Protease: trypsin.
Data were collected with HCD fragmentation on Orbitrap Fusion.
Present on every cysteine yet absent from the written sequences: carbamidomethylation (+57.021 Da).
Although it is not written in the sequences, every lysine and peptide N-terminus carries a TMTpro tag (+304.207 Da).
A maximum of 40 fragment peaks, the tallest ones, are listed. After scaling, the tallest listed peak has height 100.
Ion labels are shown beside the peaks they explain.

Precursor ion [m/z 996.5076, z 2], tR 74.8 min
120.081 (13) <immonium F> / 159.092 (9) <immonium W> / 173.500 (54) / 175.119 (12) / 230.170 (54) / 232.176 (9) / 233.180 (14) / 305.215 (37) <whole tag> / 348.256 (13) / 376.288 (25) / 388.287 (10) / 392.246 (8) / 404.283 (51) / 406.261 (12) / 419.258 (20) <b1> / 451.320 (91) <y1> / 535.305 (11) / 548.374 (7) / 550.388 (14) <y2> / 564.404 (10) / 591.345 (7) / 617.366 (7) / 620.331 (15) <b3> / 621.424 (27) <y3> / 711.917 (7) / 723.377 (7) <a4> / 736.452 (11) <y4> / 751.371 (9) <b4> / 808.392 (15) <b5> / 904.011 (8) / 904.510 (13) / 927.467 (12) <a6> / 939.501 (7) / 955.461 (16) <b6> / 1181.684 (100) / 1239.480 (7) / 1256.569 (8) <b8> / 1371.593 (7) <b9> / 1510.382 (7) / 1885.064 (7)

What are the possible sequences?
1. NSNMGFWDDAVK, probability 99%

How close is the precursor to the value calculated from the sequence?
Using the theoretical m/z of 996.5107, one obtains an error of -3.1 ppm.